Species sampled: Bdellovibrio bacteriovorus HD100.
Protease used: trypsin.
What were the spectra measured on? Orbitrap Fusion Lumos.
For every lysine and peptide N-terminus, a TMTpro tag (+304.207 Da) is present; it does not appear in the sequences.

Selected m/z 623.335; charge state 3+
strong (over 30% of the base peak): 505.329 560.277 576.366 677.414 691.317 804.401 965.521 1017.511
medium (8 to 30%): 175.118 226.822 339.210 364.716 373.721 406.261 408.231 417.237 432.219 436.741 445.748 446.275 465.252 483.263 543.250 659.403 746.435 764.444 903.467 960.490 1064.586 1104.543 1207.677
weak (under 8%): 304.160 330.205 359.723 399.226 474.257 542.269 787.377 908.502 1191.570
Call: TVATSSGGVLMQQER
Match confidence: almost certain, 99%
Molecular formula: C71[13C]7H135N21[15N]2O27S
Intensity explained: 79%
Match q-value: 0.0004
Source protein: Uncharacterized protein (Bd3776, Q6MGY9)
Position in protein: 48-62
Organism: Bdellovibrio bacteriovorus
Observed mass: 1866.983 Da
Assignments: 175.12 (y1+), 304.16 (y2+), 432.22 (y3+), 560.28 (y4+), 691.32 (y5+), 804.40 (y6+), 903.47 (y7+), 960.49 (y8+), 1017.51 (y9+), 1104.54 (y10+), 1191.57 (y11+), 406.26 (b1+), 505.33 (b2+), 576.37 (b3+), 677.41 (b4+), 764.44 (b5+), 908.50 (b7+), 965.52 (b8+), 1064.59 (b9+), 542.27 (y4-H2O+), 543.25 (y4-NH3+), 787.38 (y6-NH3+), 659.40 (b4-H2O+), 746.44 (b5-H2O+)